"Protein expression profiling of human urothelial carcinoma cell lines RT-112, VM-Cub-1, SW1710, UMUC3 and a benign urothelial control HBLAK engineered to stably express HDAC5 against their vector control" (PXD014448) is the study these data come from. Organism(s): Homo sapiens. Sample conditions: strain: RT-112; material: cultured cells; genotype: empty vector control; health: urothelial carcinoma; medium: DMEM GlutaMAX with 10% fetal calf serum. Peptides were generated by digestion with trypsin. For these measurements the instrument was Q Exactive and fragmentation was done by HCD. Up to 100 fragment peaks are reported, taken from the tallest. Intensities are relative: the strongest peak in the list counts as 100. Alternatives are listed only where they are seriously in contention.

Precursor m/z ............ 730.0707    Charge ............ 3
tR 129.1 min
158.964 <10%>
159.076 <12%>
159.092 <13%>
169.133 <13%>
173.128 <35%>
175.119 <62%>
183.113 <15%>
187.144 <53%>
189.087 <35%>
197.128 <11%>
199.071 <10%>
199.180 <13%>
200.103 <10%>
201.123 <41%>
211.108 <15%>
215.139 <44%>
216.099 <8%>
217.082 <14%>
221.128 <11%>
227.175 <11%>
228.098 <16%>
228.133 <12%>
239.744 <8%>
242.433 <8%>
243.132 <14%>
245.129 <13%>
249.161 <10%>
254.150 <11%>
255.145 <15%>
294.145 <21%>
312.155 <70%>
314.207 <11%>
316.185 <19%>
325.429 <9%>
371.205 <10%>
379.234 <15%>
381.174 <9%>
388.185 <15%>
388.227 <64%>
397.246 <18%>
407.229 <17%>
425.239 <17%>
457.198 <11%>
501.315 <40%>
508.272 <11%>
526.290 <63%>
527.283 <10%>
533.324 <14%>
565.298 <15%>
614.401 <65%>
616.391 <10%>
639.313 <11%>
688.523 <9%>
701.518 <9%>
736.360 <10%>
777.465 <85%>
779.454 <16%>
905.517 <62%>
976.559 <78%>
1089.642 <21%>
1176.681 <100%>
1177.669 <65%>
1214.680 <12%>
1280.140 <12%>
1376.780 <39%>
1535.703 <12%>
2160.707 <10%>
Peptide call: [-17.0265]-QVTITGSAASISLAQYLINVR 99%
Modified residues: cyclisation to pyroglutamate on the N-terminus
Molecular formula: C97H162N26O31
Theoretical neutral mass: 2187.1899 Da
Bond coverage: 14 of 20
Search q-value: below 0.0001
Taxon: Homo sapiens
Observed mass: 2187.190 Da
Order taken from the database: Q1-V2, G6-A9, S10-I11, N19-V20
What each peak is: int(TG) = 159.076, int(VT-CO) = 173.128, y1 = 175.119, a2 = 183.113, int(TI-CO) = 187.144, int(TI-H2O) = 197.128, int(LI-CO) = 199.180, int(AQ) = 200.103, int(VT) = 201.123, b2 = 211.108, int(TI) = 215.139, int(GSA) = 216.099, int(LI) = 227.175, int(IN) = 228.133, b3-H2O = 294.145, b3 = 312.155, int(VTI) = 314.207, int(TIT) = 316.185, y3-NH3 = 371.205, y3 = 388.227, a4 = 397.246, b4-H2O = 407.229, b4 = 425.239, y4 = 501.315, b5-H2O = 508.272, b5 = 526.290, b6-H2O = 565.298, y5 = 614.401, y6 = 777.465, y7 = 905.517, y8 = 976.559, y9 = 1089.642, y10 = 1176.681, y12 = 1376.780